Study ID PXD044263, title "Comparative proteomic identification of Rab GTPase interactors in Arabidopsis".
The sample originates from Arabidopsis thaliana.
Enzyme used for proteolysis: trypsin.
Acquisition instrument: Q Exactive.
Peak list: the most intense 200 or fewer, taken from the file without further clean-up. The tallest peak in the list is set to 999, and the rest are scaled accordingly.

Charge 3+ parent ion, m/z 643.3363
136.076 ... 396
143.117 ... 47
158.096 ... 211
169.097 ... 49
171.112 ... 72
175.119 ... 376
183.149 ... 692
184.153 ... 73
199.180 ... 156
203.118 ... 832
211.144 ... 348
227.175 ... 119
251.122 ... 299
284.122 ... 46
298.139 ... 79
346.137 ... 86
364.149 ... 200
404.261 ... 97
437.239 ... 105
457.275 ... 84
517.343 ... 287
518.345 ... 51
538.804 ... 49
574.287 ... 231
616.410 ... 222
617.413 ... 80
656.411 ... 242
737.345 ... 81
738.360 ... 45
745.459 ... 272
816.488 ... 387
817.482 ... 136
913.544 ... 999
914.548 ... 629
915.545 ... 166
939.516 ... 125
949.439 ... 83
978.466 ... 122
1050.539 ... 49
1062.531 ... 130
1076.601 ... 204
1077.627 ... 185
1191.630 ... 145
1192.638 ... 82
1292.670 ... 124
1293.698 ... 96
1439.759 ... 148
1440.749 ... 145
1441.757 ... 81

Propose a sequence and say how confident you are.
FMPIFTDYPAEVLTKR (prob. 0.99)

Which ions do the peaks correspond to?
136.076 immonium Y, 169.097 int. PA, 175.119 y1, 183.149 int. PI-CO, 184.153 int. PI-CO iso1, 211.144 int. PI, 251.122 a2, 298.139 int. PAE, 346.137 int. FTD-H2O, 364.149 int. FTD, 404.261 y3, 457.275 y8(2+), 517.343 y4, 518.345 y4 iso1, 538.804 y9(2+), 574.287 int. PIFTD, 616.410 y5, 617.413 y5 iso1, 737.345 int. PIFTDY, 745.459 y6, 816.488 y7, 913.544 y8, 914.548 y8 iso1, 915.545 y8 iso2, 1076.601 y9, 1191.630 y10, 1192.638 y10 iso1, 1292.670 y11, 1439.759 y12

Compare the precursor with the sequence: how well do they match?
The m/z should be 643.3377 in theory, so the error is -2.2 ppm.

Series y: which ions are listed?
y1, y3, y4, y5, y6, y7, y8, y9, y10, y11 and y12.

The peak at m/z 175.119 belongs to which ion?
The m/z 175.119 peak is y1, meaning the last residue (R), charge 1+.